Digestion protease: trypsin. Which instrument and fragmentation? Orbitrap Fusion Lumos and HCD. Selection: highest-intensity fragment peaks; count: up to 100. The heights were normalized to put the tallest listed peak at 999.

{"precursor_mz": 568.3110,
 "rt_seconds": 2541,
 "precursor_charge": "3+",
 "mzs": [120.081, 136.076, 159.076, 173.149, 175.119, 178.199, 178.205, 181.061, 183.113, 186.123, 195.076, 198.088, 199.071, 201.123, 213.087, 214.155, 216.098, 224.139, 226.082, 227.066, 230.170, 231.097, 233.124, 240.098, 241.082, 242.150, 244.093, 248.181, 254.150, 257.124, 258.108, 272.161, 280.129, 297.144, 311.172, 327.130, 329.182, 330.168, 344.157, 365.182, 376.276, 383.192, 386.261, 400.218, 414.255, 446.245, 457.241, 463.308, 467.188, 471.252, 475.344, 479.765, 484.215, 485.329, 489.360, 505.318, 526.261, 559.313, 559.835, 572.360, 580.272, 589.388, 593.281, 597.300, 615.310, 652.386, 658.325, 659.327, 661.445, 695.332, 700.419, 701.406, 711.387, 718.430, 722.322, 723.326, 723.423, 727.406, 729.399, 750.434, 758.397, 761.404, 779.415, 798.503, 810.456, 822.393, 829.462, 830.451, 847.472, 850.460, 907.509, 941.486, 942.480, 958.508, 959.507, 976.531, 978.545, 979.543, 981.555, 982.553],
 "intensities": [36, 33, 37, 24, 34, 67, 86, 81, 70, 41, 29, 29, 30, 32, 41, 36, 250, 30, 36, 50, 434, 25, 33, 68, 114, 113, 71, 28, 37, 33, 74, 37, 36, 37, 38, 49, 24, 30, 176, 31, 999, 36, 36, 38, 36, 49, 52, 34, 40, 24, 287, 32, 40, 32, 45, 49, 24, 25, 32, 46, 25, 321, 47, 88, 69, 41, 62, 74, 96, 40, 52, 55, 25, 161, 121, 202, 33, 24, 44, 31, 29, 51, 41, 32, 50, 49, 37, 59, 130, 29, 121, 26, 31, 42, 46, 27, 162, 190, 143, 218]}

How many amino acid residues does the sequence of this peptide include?
Peptide length = 13 residues.

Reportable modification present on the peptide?
Yes - a TMT 6/10/11-plex tag on K13.

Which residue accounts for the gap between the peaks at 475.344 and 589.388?
Gap: 114.044 | Match: asparagine (N) | Residue mass: 114.043

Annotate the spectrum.
y_1: 376.28
whole tag: 230.17
y_3: 589.39
y_2: 475.34
b_2: 216.10
b_3: 344.16
y_4: 718.43
y_5: 847.47
b_6-H2O: 597.30
b_6: 615.31
y_5-NH3: 830.45
y_4-NH3: 701.41
y_4-H2O: 700.42
b_4: 457.24
b_3-NH3: 327.13
y_3-NH3: 572.36
y_6-NH3 iso1: 959.51
y_6-NH3: 958.51
int. QLSA: 400.22
int. QLS-H2O: 311.17
y_5-H2O: 829.46
int. LSA: 272.16
int. LSA-H2O: 254.15
b_2-NH3: 199.07
b_2-H2O: 198.09
b_5-H2O: 526.26
int. QLS: 329.18

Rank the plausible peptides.
SQQLSALQEENVK[TMT6plex] (99%)

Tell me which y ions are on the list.
y1, y2, y3, y4 and y5.

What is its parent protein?
CAP-Gly domain-containing linker protein 1 (Clip1, Q922J3), residues 1122 to 1134.

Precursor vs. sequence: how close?
Theoretical m/z = 568.3106, thus error = +0.7 ppm.